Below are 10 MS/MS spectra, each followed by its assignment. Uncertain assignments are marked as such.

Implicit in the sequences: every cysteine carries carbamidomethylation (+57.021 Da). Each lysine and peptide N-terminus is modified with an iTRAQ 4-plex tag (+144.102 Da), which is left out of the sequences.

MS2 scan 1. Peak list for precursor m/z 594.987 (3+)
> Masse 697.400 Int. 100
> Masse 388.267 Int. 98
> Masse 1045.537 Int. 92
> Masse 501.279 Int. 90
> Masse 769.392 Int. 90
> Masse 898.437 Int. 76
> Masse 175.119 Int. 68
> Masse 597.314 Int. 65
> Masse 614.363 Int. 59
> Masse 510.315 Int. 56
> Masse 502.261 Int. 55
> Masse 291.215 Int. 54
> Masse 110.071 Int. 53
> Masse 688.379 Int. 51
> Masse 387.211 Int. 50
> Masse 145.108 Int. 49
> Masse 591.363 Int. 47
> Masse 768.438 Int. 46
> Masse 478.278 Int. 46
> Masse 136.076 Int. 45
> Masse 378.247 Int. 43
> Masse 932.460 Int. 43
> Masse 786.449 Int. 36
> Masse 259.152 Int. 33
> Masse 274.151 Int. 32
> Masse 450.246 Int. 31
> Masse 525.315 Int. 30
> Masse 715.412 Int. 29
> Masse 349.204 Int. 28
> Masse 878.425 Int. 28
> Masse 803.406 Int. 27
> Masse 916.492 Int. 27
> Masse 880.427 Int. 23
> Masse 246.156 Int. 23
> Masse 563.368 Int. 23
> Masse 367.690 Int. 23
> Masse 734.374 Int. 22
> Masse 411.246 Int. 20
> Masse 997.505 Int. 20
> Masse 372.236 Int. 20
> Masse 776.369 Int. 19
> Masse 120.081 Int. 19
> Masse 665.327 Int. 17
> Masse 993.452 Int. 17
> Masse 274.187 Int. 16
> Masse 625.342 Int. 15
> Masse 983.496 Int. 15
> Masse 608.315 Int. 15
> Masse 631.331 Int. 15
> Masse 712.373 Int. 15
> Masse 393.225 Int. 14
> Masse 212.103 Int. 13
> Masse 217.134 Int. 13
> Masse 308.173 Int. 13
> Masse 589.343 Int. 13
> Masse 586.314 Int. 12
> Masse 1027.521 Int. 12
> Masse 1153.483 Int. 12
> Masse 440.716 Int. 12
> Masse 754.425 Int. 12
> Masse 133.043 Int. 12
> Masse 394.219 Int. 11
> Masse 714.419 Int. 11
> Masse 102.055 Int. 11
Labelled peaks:
102.055: immonium E
110.071: immonium H
145.108: tag ion
175.119: y1
259.152: b1
274.187: y2
372.236: b2
394.219: y3-NH3
411.246: y3
440.716: y8-H2O++
501.279: b3
510.315: y4
608.315: y5-NH3
614.363: b4
625.342: y5
697.400: b5-H2O
712.373: y6
715.412: b5
768.438: b6-H2O
769.392: y7
786.449: b6
880.427: y8-H2O
898.437: y8
997.505: y9
Possible identities:
  NLELTAVEGSDVHVR: 99%

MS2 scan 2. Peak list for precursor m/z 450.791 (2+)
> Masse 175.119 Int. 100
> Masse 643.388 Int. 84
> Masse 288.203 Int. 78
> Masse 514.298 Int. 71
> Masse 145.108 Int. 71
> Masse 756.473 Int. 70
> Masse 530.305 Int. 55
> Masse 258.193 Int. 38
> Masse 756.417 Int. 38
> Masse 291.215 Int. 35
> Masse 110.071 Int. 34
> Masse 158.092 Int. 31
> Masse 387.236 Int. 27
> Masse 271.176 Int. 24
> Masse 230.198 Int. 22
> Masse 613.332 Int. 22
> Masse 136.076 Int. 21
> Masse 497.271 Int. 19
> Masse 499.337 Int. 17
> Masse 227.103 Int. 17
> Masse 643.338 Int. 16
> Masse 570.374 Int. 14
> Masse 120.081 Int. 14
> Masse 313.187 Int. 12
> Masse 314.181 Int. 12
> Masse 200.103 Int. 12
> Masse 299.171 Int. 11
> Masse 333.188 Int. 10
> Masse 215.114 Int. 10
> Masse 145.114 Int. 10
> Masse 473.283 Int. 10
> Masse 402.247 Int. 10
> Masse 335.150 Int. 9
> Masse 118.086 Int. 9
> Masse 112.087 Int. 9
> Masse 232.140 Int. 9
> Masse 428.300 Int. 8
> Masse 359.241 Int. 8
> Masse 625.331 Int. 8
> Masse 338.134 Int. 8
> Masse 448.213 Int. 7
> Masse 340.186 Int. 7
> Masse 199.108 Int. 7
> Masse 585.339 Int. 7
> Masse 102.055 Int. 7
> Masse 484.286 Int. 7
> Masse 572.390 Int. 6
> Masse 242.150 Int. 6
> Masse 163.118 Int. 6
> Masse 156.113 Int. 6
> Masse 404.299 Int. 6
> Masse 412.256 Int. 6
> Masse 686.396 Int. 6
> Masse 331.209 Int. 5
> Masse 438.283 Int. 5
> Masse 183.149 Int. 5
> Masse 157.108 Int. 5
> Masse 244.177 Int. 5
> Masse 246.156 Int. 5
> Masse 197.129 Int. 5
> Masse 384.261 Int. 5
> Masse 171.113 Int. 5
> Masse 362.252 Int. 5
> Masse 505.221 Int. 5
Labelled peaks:
112.087: immonium R-NH3
145.108: tag ion
157.108: y1-H2O
158.092: y1-NH3
175.119: y1
200.103: int(GAA)
215.114: y2-NH3
230.198: a1
232.140: y2
242.150: int(IGA)
258.193: b1
299.171: int(GAAV)
313.187: int(IGAA)
314.181: y3-NH3
331.209: y3
402.247: y4
428.300: b3
473.283: y5
499.337: b4
530.305: y6
570.374: b5
643.388: y7
Possible identities:
  IIGAAVGR: 95%

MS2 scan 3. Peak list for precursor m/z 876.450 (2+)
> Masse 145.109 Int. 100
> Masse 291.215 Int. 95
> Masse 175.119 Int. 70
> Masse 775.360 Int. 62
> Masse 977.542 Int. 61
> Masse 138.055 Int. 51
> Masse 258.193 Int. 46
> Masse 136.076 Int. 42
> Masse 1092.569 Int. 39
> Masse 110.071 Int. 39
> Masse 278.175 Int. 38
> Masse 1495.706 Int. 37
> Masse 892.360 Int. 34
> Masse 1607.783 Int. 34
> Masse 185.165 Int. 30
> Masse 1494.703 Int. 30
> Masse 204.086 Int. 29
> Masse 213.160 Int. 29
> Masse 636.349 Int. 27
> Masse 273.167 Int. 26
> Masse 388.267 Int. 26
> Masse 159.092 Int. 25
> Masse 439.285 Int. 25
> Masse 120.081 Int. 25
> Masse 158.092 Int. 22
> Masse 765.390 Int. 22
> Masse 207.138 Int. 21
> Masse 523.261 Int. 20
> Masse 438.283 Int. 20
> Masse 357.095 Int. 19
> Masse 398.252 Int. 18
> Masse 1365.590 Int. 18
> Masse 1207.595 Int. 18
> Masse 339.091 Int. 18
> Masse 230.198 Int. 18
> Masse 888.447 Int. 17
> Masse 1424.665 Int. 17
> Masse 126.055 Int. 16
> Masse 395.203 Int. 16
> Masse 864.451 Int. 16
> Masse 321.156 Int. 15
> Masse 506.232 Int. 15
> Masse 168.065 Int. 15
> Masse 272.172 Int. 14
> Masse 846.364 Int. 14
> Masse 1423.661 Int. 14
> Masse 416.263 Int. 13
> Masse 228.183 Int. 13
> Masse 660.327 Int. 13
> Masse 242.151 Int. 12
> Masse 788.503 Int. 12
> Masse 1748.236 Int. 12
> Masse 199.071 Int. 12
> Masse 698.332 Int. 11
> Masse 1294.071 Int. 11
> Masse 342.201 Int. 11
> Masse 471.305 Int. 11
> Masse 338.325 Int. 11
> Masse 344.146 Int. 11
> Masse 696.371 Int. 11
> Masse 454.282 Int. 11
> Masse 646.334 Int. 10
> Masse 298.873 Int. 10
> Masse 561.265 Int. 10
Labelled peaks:
136.076: immonium Y
145.109: tag ion
158.092: y1-NH3
175.119: y1
230.198: a1
258.193: b1
321.156: y2-NH3
342.201: int(LVE)
344.146: int(DDL)
388.267: a3
395.203: y3
398.252: b3-H2O
416.263: b3
506.232: y4-NH3
523.261: y4
636.349: y5
660.327: b5
765.390: y6
775.360: b6
864.451: y7
888.447: b7
977.542: y8
1092.569: y9
1207.595: y10
1423.661: y12
1424.665: y12 13C
1494.703: y13
1495.706: y13 13C
Possible identities:
  IASEDDLVEIQGYR: 99%

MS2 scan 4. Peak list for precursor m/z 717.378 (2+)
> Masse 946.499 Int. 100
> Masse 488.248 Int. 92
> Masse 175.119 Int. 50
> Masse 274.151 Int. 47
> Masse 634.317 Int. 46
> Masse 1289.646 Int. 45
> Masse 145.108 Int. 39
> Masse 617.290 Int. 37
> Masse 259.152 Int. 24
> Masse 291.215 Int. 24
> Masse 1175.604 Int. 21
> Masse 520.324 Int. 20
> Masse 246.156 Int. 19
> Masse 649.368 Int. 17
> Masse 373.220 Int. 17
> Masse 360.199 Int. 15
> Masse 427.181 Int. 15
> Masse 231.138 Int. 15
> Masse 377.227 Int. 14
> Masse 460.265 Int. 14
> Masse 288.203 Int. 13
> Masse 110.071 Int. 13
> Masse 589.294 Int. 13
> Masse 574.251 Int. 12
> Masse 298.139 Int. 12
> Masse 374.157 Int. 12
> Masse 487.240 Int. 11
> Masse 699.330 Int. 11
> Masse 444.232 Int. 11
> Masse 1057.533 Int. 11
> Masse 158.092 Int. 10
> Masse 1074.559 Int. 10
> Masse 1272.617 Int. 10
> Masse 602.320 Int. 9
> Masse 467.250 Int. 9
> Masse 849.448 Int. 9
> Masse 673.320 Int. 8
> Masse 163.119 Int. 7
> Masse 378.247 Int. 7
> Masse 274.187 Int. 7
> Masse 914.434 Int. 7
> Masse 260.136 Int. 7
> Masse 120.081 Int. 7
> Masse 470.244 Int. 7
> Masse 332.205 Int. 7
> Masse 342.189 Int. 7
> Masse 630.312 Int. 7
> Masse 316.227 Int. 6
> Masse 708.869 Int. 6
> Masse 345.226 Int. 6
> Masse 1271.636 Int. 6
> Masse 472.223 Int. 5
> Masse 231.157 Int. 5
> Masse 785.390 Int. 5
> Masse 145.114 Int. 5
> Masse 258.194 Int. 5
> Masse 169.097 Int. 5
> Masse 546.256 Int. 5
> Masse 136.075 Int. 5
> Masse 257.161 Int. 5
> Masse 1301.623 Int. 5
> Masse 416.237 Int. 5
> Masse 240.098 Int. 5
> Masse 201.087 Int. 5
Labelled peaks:
120.081: immonium F
145.108: tag ion
158.092: y1-NH3
175.119: y1
231.157: a1
257.161: y2-NH3
259.152: b1
274.187: y2
298.139: int(PAE)
332.205: a2
342.189: b2-H2O
360.199: b2
427.181: int(PAEE)
460.265: a3
470.244: b3-H2O
520.324: y4
574.251: int(PAEEF)
649.368: y5
673.320: int(PAEEFV)
708.869: precursor-NH3++
785.390: b6
849.448: y7
914.434: b7
946.499: y8
1057.533: y9-NH3
1074.559: y9
1175.604: y10
Possible identities:
  NTQPAEEFVVR: 99%

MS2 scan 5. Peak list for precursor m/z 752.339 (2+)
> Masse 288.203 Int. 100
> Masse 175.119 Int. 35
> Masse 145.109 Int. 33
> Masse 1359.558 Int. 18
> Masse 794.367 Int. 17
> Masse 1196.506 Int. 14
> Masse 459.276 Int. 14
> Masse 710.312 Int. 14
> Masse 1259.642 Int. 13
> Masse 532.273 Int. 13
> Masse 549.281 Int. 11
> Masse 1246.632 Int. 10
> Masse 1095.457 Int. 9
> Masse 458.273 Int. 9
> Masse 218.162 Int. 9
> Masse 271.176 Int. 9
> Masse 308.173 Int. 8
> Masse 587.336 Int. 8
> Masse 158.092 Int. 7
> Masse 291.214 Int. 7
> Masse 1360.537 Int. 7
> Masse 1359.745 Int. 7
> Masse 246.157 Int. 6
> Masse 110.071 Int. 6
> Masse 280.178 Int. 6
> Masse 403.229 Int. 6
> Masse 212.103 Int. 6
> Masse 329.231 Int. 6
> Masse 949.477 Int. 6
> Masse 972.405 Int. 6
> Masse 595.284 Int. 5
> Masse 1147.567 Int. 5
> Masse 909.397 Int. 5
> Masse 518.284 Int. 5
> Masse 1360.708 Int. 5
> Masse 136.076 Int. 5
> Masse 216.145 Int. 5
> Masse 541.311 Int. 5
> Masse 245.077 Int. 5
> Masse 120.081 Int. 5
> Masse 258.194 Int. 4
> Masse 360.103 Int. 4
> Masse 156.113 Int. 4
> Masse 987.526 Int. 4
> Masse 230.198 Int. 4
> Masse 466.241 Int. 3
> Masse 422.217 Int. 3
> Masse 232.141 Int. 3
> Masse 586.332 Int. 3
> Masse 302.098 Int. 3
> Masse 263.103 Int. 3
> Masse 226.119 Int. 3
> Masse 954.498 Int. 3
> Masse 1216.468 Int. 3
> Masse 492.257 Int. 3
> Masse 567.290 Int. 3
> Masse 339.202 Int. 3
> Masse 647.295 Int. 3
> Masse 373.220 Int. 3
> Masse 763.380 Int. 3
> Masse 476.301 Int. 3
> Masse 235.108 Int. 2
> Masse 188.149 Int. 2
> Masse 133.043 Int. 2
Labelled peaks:
120.081: immonium F
136.076: immonium Y
145.109: tag ion
158.092: y1-NH3
175.119: y1
235.108: int(DF-CO)
245.077: int(ED)
263.103: int(DF)
271.176: y2-NH3
280.178: a1
288.203: y2
302.098: int(GED)
308.173: b1
360.103: int(DED)
403.229: y3
466.241: b3
532.273: y4
567.290: a4
595.284: b4
647.295: y5
710.312: b5
794.367: y6
909.397: y7
972.405: b7
1095.457: y9
1196.506: y10
1216.468: b9
Possible identities:
  YTGEDFDEDLR: 99%

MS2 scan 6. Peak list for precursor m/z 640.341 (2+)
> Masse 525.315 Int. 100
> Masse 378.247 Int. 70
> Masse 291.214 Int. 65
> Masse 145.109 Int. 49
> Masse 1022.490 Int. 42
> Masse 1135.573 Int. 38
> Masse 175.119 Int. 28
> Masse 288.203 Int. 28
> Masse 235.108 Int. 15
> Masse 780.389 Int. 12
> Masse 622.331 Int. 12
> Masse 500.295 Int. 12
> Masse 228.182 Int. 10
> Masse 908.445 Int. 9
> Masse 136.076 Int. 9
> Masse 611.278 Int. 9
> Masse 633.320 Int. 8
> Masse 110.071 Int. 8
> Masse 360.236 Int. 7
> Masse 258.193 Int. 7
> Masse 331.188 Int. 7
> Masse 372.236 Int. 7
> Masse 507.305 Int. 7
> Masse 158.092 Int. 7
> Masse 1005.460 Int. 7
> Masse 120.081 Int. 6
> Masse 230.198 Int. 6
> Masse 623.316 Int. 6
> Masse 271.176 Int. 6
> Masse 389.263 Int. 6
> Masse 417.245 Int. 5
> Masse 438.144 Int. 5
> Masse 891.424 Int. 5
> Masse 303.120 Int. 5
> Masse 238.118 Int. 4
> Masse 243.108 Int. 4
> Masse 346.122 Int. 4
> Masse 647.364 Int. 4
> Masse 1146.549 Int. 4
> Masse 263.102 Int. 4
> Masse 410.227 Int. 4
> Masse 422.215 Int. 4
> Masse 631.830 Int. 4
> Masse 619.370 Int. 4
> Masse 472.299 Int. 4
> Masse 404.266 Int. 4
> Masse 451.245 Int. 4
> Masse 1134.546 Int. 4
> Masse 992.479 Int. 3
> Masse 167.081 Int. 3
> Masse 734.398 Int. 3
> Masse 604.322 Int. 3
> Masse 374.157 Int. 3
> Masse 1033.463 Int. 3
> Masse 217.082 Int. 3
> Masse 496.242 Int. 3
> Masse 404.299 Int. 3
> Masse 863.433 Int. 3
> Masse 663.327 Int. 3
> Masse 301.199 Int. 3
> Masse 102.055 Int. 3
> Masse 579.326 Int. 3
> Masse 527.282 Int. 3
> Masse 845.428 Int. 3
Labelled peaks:
102.055: immonium E
120.081: immonium F
145.109: tag ion
158.092: y1-NH3
175.119: y1
230.198: a1
258.193: b1
271.176: y2-NH3
288.203: y2
346.122: int(SEE)
372.236: b2
417.245: y3
472.299: a3
500.295: b3
619.370: a4
631.830: precursor-NH3++
633.320: y5
647.364: b4
734.398: b5
780.389: y6
845.428: b6-H2O
863.433: b6
891.424: y7-NH3
908.445: y7
992.479: b7
1005.460: y8-NH3
1022.490: y8
Possible identities:
  INQFSEEIR: 99%

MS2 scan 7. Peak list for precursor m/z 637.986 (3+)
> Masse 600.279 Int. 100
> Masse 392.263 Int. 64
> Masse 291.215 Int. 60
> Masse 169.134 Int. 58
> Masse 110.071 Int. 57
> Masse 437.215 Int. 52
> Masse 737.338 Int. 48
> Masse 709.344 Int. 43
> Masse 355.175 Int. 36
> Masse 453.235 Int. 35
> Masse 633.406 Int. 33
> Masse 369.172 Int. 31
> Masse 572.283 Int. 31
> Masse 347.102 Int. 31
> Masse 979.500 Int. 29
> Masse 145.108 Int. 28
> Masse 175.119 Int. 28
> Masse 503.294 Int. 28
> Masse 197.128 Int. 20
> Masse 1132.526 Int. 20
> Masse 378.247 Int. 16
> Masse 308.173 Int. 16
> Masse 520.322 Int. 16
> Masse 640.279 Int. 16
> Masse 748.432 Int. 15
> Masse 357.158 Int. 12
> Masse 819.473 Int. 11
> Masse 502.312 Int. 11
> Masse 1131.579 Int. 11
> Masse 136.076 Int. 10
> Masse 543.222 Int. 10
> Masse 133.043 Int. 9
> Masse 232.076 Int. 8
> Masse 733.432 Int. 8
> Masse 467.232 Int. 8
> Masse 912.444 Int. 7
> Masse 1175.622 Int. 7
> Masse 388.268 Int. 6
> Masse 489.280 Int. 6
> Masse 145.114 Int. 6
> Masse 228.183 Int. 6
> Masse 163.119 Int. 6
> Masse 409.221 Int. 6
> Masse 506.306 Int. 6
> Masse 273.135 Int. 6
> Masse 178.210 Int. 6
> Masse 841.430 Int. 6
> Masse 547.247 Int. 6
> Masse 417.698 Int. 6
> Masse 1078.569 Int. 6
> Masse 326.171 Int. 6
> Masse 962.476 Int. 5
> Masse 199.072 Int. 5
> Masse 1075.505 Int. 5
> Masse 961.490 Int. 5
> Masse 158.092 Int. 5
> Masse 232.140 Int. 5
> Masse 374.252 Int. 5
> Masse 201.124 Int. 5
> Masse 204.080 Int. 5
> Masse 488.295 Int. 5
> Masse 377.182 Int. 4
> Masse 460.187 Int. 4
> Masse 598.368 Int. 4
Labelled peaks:
110.071: immonium H
133.043: immonium C(cam)
136.076: immonium Y
145.108: tag ion
169.134: int(PV-CO)
197.128: int(PV)
204.080: int(CA-CO)
232.076: int(CA)
291.215: y1
308.173: b1
347.102: int(CAD)
357.158: int(PVC)
369.172: b4++
374.252: y2-H2O
392.263: y2
409.221: a2
417.698: b5++
437.215: b2
460.187: int(CADL)
467.232: b6++
502.312: y3-H2O
503.294: y3-NH3
520.322: y3
543.222: int(PVCAD)
547.247: b7++
572.283: a3
600.279: b3
633.406: y4
640.279: b9++
709.344: a4
737.338: b4
748.432: y5
819.473: y6
961.490: y7-H2O
962.476: y7-NH3
979.500: y7
1078.569: y8
1175.622: y9
Possible identities:
  YEYHPVCADLQTK: 99%

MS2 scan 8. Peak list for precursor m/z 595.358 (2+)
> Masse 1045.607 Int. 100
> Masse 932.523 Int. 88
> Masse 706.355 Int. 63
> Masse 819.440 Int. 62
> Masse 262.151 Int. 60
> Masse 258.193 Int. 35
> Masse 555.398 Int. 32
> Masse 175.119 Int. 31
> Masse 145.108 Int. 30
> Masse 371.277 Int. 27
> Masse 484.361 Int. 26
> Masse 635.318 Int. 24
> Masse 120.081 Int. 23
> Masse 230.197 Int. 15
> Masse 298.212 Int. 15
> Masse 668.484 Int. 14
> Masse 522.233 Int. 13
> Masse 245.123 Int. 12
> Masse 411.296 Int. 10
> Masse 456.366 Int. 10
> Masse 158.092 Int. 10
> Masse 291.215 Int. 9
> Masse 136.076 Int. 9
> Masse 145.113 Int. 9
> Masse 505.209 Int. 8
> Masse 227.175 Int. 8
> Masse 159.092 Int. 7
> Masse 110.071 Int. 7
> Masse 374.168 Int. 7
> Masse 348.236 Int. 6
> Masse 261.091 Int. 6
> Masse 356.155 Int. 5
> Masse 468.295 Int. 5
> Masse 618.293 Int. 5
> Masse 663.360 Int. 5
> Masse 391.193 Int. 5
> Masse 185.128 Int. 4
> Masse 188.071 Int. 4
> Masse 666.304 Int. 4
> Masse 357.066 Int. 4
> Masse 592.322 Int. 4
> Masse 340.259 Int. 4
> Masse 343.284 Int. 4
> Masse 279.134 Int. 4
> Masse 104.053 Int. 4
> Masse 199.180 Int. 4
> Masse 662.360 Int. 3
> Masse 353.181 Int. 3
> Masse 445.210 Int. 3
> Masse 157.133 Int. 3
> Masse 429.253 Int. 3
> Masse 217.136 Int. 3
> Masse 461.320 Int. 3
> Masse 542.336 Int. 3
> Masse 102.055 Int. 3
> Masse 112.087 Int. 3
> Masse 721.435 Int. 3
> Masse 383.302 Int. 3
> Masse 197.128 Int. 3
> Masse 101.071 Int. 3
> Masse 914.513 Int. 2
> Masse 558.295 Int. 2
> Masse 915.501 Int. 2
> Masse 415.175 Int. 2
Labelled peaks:
102.055: immonium E
104.053: immonium M
112.087: immonium R-NH3
145.108: tag ion
157.133: int(LA-CO)
158.092: y1-NH3
175.119: y1
185.128: int(LA)
199.180: int(LL-CO)
227.175: int(LL)
230.197: a1
245.123: y2-NH3
258.193: b1
261.091: int(ME)
262.151: y2
298.212: int(LLA)
343.284: a2
371.277: b2
374.168: y3-NH3
391.193: y3
411.296: int(LLAI)
429.253: int(LAIM)
445.210: int(AIME)
456.366: a3
484.361: b3
505.209: y4-NH3
522.233: y4
555.398: b4
618.293: y5-NH3
635.318: y5
668.484: b5
706.355: y6
819.440: y7
914.513: y8-H2O
915.501: y8-NH3
932.523: y8
Possible identities:
  LLLAIMESR: 50%
  LLLALMESR: 50%
The sequence fits with Ile and with Leu.

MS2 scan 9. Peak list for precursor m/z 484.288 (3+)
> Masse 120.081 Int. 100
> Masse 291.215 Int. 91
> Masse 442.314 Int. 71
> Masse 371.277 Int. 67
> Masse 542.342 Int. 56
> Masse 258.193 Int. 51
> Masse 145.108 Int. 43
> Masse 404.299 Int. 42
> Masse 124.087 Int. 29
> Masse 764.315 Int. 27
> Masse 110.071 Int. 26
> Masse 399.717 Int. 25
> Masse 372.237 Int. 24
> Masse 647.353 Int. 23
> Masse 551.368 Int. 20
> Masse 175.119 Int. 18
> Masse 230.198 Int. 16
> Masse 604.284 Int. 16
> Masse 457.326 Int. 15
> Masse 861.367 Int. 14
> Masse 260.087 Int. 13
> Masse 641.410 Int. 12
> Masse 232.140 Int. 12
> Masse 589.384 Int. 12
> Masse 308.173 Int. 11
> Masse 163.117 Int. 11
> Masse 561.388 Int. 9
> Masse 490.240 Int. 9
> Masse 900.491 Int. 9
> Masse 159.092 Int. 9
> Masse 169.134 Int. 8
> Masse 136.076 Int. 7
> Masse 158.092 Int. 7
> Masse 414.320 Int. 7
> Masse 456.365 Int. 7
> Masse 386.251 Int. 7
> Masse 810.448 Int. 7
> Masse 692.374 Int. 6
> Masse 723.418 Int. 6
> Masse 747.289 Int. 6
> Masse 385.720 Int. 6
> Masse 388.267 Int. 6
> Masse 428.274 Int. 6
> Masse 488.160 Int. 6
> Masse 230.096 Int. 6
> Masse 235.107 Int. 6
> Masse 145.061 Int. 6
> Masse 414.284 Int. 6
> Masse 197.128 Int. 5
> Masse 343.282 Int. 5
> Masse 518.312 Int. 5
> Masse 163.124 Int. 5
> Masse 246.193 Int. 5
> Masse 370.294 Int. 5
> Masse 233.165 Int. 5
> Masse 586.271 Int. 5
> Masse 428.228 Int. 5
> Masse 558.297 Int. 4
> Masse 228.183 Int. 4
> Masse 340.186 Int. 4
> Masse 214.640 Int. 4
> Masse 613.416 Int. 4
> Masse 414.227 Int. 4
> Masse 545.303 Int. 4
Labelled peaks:
120.081: immonium F
145.061: int(SG)
145.108: tag ion
230.198: a1
258.193: b1
260.087: int(SGD)
291.215: y1
372.237: b2
404.299: y2
457.326: a3
542.342: b4
551.368: y3
613.416: a5
641.410: b5
723.418: y5
810.448: y6
900.491: b8
Possible identities:
  LNLGVSGDFIK: 99%

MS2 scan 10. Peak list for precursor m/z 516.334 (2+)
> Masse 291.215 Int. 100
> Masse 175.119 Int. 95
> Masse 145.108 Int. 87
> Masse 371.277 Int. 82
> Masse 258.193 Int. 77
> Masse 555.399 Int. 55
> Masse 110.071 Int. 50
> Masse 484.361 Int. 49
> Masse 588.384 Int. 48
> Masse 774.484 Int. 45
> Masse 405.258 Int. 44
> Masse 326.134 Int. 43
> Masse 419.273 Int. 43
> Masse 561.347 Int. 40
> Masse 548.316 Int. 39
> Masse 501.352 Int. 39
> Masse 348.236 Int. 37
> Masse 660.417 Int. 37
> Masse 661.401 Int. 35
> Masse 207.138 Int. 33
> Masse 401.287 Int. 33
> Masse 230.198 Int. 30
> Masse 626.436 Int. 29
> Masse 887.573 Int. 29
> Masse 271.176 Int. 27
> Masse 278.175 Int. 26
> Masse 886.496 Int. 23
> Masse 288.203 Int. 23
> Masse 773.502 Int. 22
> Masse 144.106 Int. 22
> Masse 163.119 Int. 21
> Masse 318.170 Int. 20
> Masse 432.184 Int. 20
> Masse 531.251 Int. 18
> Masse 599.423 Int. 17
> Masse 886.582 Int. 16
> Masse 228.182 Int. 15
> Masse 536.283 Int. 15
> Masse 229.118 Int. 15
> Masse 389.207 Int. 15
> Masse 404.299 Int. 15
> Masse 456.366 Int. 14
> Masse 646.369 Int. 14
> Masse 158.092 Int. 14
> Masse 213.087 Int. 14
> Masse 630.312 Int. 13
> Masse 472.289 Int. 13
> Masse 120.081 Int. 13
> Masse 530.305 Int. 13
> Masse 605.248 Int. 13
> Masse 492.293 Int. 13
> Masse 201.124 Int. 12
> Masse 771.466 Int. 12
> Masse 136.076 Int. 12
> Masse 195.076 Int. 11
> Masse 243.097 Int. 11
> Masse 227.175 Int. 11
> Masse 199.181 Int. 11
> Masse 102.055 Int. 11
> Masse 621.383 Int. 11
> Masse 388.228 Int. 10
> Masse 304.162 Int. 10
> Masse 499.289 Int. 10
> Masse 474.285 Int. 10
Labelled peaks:
102.055: immonium E
145.108: tag ion
230.198: a1
258.193: b1
291.215: y1
348.236: y2
371.277: b2
419.273: y3
456.366: a3
484.361: b3
530.305: y4-H2O
548.316: y4
661.401: y5
774.484: y6
Possible identities:
  ILIEAGK: 90%

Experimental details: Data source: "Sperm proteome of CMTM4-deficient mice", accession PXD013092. The origin of the sample is Mus musculus. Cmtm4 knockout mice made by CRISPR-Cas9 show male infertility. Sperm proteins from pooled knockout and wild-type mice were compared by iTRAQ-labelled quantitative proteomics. The digestion used trypsin. The instrument in this experiment was Q Exactive.